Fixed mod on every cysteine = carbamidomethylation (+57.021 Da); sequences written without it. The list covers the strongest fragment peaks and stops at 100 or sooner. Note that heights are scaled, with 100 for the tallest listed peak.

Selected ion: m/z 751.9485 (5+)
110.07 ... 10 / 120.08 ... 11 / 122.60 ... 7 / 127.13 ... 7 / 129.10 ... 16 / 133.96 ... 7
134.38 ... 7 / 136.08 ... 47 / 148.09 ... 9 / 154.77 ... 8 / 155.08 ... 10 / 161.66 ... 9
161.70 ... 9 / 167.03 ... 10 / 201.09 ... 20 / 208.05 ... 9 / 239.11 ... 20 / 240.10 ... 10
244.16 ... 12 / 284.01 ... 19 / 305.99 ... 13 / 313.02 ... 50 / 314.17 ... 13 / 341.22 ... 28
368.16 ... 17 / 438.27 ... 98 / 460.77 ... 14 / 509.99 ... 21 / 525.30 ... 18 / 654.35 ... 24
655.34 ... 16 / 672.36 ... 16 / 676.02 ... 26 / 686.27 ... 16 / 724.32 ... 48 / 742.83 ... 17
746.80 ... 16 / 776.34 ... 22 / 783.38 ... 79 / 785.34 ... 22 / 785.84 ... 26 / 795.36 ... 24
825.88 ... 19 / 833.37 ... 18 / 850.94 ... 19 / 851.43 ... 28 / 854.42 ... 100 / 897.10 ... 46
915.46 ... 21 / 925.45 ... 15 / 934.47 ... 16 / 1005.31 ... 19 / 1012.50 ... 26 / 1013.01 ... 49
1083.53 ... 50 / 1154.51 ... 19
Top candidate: SAHGELEATEESEQALYEQQQLEAASAAEESPPPK isolated at M+1 [90%]
Elemental formula: C158H244N42O64 | Monoisotopic mass: 3753.7130 Da | Matched intensity: 56% | Protein match: Zinc finger protein 76 (ZNF76, P36508) | Residues: 366-400 | Organism: Homo sapiens | Observed mass: 3754.706 Da (M+1 peak)
What each peak is: 110.07 [immonium H], 129.10 [y1-H2O], 136.08 [immonium Y], 201.09 [int EA], 244.16 [y2], 314.17 [int LEA], 341.22 [y3], 438.27 [y4], 525.30 [y5], 654.35 [y6], 724.32 [b7], 776.34 [b15-H2O^2], 783.38 [y7], 785.34 [b15^2], 785.84 [b15^2+i], 795.36 [b8], 833.37 [b16-NH3^2], 854.42 [y8], 925.45 [y9], 1012.50 [y10], 1083.53 [y11], 1154.51 [b11]

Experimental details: Sample origin: Homo sapiens. Digestion enzyme: trypsin. Fragmentation: HCD.